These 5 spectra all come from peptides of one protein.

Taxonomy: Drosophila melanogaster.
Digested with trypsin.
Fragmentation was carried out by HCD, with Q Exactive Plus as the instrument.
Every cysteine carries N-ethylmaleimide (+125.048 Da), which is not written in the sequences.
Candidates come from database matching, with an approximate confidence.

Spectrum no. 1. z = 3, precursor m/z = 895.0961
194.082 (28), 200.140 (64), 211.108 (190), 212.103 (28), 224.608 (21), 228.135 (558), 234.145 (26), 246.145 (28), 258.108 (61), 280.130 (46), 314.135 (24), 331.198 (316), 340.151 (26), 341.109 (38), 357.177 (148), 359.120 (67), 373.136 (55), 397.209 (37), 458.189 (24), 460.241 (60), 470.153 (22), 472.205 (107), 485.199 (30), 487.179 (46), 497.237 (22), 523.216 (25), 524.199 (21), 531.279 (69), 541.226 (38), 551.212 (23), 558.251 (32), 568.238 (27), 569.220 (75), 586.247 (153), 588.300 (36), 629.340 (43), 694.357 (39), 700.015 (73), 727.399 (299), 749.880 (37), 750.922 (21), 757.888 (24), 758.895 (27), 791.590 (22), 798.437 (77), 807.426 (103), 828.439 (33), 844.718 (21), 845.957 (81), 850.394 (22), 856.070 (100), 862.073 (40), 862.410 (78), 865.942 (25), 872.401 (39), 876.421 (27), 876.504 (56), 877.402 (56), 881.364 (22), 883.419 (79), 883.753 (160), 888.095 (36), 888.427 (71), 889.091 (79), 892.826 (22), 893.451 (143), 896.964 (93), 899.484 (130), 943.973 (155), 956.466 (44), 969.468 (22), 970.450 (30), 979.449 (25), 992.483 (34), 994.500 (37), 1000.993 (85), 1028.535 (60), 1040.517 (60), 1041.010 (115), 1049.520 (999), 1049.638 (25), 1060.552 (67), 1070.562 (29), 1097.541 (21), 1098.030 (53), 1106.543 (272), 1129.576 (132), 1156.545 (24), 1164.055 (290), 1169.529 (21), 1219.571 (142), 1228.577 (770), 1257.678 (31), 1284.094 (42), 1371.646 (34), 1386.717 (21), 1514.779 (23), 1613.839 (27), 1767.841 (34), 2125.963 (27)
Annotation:
234.15	y2
331.20	y3
460.24	y4
531.28	y5
727.40	y7
798.44	y8
899.48	y9
1028.54	y10
1129.58	y11
1257.68	y12
629.34	y12^2
1386.72	y13
1514.78	y14
757.89	y14^2
1613.84	y15
807.43	y15^2
893.45	y17^2
943.97	y18^2
1000.99	y19^2
1049.52	y20^2
1106.54	y21^2
1164.06	y22^2
1228.58	y23^2
862.07	y24^3
228.14	b2
357.18	b3
472.21	b4
586.25	b5
992.48	y19-NH3^2
1040.52	y20-H2O^2
1041.01	y20-NH3^2
1097.54	y21-H2O^2
1098.03	y21-NH3^2
1219.57	y23-H2O^2
1284.09	y24-NH3^2
211.11	b2-NH3
340.15	b3-NH3
568.24	b5-H2O
569.22	b5-NH3
881.36	b8-NH3
200.14	a2
558.25	a5
889.09	precursor-H2O^3
212.10	int(NP)
258.11	int(QE)
314.14	int(EPS)
341.11	int(EDN-H2O)
359.12	int(EDN)
373.14	int(QED)
397.21	int(PVAE)
485.20	int(PNTGD)
487.18	int(QEDN)
862.41	y24^3 M+1
Leading candidate: VQEDNPNTGDVQEKTETAPVAEPSK
Assignment confidence: firm

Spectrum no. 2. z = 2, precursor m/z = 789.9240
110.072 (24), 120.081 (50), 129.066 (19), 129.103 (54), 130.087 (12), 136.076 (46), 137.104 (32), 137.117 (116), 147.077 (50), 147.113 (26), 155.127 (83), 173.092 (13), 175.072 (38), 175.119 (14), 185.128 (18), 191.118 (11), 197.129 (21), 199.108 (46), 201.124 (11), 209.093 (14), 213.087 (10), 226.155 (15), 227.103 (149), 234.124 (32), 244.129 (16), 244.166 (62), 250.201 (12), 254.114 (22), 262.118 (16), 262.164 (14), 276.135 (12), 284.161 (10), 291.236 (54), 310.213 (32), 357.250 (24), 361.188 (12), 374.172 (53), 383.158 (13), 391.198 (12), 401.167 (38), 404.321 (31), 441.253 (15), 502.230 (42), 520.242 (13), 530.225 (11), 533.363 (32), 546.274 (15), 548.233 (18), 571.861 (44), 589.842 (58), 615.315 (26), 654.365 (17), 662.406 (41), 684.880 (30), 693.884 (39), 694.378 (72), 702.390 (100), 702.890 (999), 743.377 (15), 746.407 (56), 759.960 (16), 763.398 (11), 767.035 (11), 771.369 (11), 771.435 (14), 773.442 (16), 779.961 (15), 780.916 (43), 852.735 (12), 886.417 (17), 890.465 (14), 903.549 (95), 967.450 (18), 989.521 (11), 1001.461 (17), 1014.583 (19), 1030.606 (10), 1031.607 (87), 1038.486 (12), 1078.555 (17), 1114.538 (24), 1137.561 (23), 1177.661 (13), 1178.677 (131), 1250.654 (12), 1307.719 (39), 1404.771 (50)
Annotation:
155.13	y1
291.24	y2
404.32	y3
533.36	y4
662.41	y5
903.55	y7
1031.61	y8
1178.68	y9
589.84	y9^2
1307.72	y10
654.37	y10^2
1404.77	y11
702.89	y11^2
746.41	y12^2
175.07	b2
401.17	b4
548.23	b5
137.12	y1-H2O
773.44	y6-NH3
1014.58	y8-NH3
693.88	y11-H2O^2
694.38	y11-NH3^2
254.11	b3-H2O
383.16	b4-H2O
530.23	b5-H2O
771.37	b7-H2O
147.08	a2
244.13	a3
520.24	a5
780.92	precursor-H2O^2
199.11	int(PE-CO)
209.09	int(PE-H2O)
227.10	int(PE)
250.20	int(LK[+8.0142])
276.14	int(FQ)
374.17	int(PEF)
502.23	int(PEFQ)
615.32	int(PEFQL)
743.38	int(PEFQLQ)
120.08	imm. F
Leading candidate: SSPEFQLQEELK[+8.0142]K[+8.0142]
Assignment confidence: firm

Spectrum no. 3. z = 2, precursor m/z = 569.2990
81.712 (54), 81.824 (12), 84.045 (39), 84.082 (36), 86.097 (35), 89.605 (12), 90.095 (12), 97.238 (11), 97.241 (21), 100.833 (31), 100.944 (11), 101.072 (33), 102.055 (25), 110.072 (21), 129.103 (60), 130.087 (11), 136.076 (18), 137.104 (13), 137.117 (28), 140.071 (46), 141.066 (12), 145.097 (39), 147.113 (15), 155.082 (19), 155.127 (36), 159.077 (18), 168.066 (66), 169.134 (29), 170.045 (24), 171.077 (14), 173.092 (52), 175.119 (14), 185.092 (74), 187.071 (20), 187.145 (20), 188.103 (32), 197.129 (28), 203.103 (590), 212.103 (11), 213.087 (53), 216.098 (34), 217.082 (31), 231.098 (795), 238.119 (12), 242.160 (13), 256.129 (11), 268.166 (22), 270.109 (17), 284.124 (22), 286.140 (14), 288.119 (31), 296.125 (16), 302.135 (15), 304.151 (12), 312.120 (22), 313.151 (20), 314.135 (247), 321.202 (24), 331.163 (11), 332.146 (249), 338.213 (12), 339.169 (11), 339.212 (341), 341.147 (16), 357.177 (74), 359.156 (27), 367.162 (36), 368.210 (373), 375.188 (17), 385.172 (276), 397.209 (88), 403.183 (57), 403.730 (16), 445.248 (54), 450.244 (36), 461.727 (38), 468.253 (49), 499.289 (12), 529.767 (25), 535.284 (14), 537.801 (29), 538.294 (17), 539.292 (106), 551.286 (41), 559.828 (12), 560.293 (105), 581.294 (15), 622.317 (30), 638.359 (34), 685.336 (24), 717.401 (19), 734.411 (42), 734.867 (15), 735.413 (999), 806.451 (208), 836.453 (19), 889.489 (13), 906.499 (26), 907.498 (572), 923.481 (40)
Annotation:
155.13	y1
242.16	y2
339.21	y3
468.25	y4
539.29	y5
638.36	y6
735.41	y7
368.21	y7^2
806.45	y8
403.73	y8^2
907.50	y9
231.10	b2
332.15	b3
403.18	b4
137.12	y1-H2O
321.20	y3-H2O
450.24	y4-H2O
717.40	y7-H2O
889.49	y9-H2O
445.25	y9-H2O^2
213.09	b2-H2O
314.14	b3-H2O
385.17	b4-H2O
581.29	b6-H2O
203.10	a2
304.15	a3
375.19	a4
560.29	precursor-H2O^2
145.10	int(TA-CO)
155.08	int(TA-H2O)
169.13	int(PV-CO)
173.09	int(TA)
185.09	int(PS)
197.13	int(PV)
268.17	int(APV)
284.12	int(ETA-H2O)
302.14	int(ETA)
397.21	int(PVAE)
84.05	imm. E-H2O
102.06	imm. E
Leading candidate: TETAPVAEPSK[+8.0142]
Assignment confidence: firm

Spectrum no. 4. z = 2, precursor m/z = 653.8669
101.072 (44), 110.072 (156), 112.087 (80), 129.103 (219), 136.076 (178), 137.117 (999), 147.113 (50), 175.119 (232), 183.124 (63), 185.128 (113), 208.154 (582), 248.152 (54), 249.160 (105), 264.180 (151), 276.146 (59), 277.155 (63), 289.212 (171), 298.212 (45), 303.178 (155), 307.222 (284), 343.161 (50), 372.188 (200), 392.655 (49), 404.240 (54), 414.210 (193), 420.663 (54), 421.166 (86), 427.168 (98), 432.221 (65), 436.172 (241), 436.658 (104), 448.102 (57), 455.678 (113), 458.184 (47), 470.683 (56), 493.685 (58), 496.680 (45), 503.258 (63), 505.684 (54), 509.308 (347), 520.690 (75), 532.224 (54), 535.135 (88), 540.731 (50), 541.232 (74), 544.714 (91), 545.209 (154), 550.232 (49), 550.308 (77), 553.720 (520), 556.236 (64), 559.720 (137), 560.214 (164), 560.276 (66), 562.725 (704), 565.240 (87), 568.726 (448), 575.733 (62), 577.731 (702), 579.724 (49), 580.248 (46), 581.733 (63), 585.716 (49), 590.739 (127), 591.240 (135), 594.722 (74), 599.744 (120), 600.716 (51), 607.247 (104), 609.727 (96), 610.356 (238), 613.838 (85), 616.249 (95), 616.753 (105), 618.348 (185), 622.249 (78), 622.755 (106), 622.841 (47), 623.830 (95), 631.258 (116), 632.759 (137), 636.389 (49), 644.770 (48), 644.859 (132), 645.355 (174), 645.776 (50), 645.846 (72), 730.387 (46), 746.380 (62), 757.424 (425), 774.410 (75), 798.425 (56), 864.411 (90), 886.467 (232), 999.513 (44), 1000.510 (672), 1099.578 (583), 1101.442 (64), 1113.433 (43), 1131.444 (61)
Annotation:
185.13	y1
298.21	y2
509.31	y4
610.36	y5
757.42	y6
886.47	y7
1000.51	y8
1099.58	y9
618.35	y10^2
208.15	b2
307.22	b3
550.31	b5
798.43	b7
289.21	b3-H2O
404.24	b4-NH3
644.86	precursor-H2O^2
645.36	precursor-NH3^2
343.16	int(VNE)
Leading candidate: AK[+8.0142]VNEFTPNLR[+10.0083]
Assignment confidence: firm

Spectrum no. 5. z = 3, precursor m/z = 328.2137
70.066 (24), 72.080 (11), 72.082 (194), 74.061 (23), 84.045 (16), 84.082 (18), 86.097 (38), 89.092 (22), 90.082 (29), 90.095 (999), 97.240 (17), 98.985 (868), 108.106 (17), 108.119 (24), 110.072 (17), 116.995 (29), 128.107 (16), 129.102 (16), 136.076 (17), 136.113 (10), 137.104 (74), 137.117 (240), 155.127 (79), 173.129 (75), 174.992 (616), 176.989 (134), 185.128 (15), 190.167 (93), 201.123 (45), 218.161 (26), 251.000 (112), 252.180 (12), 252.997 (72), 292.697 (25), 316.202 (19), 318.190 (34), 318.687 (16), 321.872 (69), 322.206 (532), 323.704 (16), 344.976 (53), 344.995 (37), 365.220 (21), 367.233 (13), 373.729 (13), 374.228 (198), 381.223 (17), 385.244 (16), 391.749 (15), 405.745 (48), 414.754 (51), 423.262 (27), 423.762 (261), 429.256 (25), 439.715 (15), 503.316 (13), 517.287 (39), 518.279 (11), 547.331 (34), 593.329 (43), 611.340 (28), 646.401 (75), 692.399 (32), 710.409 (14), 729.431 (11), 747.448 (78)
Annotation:
155.13	y1
381.22	y3
547.33	y4
646.40	y5
323.70	y5^2
747.45	y6
374.23	y6^2
423.76	y7^2
414.75	b7^2
137.12	y1-H2O
729.43	y6-H2O
365.22	y6-H2O^2
367.23	int(TVR[+10.0083])
70.07	imm. P
72.08	imm. V
74.06	imm. T
84.05	imm. E-H2O
Leading candidate: K[+8.0142]VTVR[+10.0083]PEK[+8.0142]
Assignment confidence: firm

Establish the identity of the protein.
Signal recognition particle subunit SRP68 (Srp68, Q9VSS2).

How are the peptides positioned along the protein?
VQEDNPNTGDVQEKTETAPVAEPSK (3-27), TETAPVAEPSK (17-27), AKVNEFTPNLR (210-220), KVTVRPEK (274-281), SSPEFQLQEELKK (474-486).

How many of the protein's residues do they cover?
Residues covered: 57; residues in the protein: 604; coverage: 9%.